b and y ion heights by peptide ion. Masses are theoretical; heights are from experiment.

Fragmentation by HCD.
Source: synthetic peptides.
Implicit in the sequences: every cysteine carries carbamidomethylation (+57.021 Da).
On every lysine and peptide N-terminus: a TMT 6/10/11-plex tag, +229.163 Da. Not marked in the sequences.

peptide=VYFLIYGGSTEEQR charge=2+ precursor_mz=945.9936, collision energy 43
175.1190  43.99 (y1)
303.1775  50.98 (y2)
329.2386  100.00 (b1)
432.2201  13.00 (y3)
492.3019  68.99 (b2)
561.2627  4.00 (y4)
639.3704  54.00 (b3)
662.3104  3.00 (y5)
749.3424  1.00 (y6)
752.4544  35.01 (b4)
806.3639  2.00 (y7)
863.3854  7.00 (y8)
865.5385  13.00 (b5)
1026.4487  8.00 (y9)
1028.6018  1.00 (b6)
1139.5327  6.00 (y10)
1252.6168  3.00 (y11)
1399.6852  3.00 (y12)
1562.7485  2.00 (y13)

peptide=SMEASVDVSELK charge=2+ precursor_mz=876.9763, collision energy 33
317.2022  45.95 (b1)
376.2757  100.00 (y1)
448.2427  8.11 (b2)
489.3598  54.05 (y2)
577.2853  67.58 (b3)
618.4024  10.81 (y3)
648.3224  37.84 (b4)
705.4344  45.95 (y4)
735.3544  40.55 (b5)
804.5028  62.16 (y5)
834.4229  27.03 (b6)
919.5298  29.74 (y6)
949.4498  97.31 (b7)
1018.5982  16.21 (y7)
1048.5182  29.74 (b8)
1105.6302  16.21 (y8)
1176.6674  16.21 (y9)
1264.5929  32.42 (b10)
1377.6769  13.51 (b11)

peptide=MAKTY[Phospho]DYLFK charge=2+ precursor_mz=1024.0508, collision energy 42
361.2107  64.01 (b1)
376.2757  100.00 (y1)
432.2478  38.99 (b2)
523.3442  64.99 (y2)
624.8087  23.00 (b6 2+)
636.4282  23.00 (y3)
706.3403  5.00 (b7 2+)
762.8823  2.00 (b8 2+)
789.5057  33.01 (b3)
799.4915  40.99 (y4)
808.4305  6.00 (y8 2+)
890.5534  10.00 (b4)
914.5185  8.00 (y5)
1157.5481  3.00 (y6)
1248.6100  17.00 (b6)
1411.6733  2.00 (b7)
1524.7573  2.00 (b8)

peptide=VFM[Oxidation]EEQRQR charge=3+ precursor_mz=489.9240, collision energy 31
175.1190  26.32 (y1)
294.1722  100.00 (y4 2+)
303.1775  10.53 (y2)
329.2386  18.42 (b1)
358.6935  44.73 (y5 2+)
423.2148  5.26 (y6 2+)
476.3070  28.96 (b2)
583.2973  10.53 (b7 2+)
623.3424  18.42 (b3)
647.3266  13.16 (b8 2+)
752.3850  15.78 (b4)
881.4276  15.78 (b5)

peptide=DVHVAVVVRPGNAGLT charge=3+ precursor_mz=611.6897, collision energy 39
120.0655  21.00 (y1)
233.1496  3.00 (y2)
291.1659  100.00 (b3 2+)
340.7001  37.01 (b4 2+)
345.1971  52.98 (b1)
376.2186  38.99 (b5 2+)
425.7528  11.00 (b6 2+)
444.2656  81.01 (b2)
475.2870  3.00 (b7 2+)
581.3245  72.02 (b3)
602.8718  5.00 (b9 2+)
629.3253  6.00 (y7)
679.9089  1.00 (b11 2+)
680.3929  9.00 (b4)
736.9304  7.00 (b12 2+)
751.4300  11.00 (b5)
772.4490  4.00 (b13 2+)
785.4265  4.00 (y8)
800.9597  24.00 (b14 2+)
850.4984  8.00 (b6)
884.4948  9.00 (y9)
949.5668  2.00 (b7)
983.5632  11.00 (y10)
1048.6353  2.00 (b8)
1082.6317  9.00 (y11)
1153.6688  13.00 (y12)
1252.7372  2.00 (y13)

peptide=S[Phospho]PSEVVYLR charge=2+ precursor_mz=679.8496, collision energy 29
175.1190  35.01 (y1)
288.2030  6.00 (y2)
397.1686  100.00 (b1)
451.2664  8.00 (y3)
550.3348  8.00 (y4)
581.2534  2.00 (b3)
649.4032  17.00 (y5)
710.2960  9.00 (b4)
778.4457  5.00 (y6)
809.3644  9.00 (b5)
865.4778  2.00 (y7)
908.4328  12.00 (b6)
962.5306  93.99 (y8)
1071.4961  7.00 (b7)
1184.5802  6.00 (b8)